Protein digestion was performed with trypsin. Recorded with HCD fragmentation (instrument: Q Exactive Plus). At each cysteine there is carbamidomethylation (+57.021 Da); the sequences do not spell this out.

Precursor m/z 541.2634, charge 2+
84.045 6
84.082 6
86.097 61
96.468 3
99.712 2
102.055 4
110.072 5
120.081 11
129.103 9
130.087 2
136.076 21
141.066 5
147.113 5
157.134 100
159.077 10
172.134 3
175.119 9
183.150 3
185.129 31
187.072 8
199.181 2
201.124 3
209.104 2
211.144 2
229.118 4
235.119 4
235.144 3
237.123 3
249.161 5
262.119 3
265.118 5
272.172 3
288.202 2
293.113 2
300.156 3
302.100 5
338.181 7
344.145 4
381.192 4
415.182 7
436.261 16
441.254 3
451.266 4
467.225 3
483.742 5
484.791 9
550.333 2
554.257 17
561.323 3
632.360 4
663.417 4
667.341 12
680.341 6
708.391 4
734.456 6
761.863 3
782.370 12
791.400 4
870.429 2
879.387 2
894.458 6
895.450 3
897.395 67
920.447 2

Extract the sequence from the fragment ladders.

Precursor neutral mass is 1080.512 Da (m/z 541.2634, charge state 2+).

y series, C-terminal residue first, counted from water plus a proton (19.018):
y1 175.119: +156.101 = R
y2 338.181: +163.062 = Y
y3 467.225: +129.044 = E
y4 554.257: +87.032 = S
y5 667.341: +113.084 = L/I
y6 782.370: +115.029 = D
y7 897.395: +115.025 = D
Delta (MH+ - last y): 184.12 = a gap consistent with A + L/I

b series, N-terminal residue first, counted from a proton (1.007):
b2 185.129: +184.122 = a gap consistent with A + L/I
b3 300.156: +115.027 = D
b4 415.182: +115.026 = D

Reading, N- to C-terminus: [184.122 Da]DDLSEYR (unresolved stretches are given as masses). L = Leu or Ile.

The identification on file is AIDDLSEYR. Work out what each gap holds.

184.122: AI, 184.121 by calculation
Whole peptide: calculated 1080.509 Da, measured 1080.512.

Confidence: 99%
Ions assigned:
84.05: imm E-H2O
86.10: imm L/I
102.06: imm E
136.08: imm Y
157.13: a2
175.12: y1
185.13: b2
201.12: int LS
229.12: int ID
265.12: int EY-CO
293.11: int EY
300.16: b3
338.18: y2
344.15: int IDD
415.18: b4
467.23: y3
554.26: y4
667.34: y5
782.37: y6
879.39: y7-H2O
897.40: y7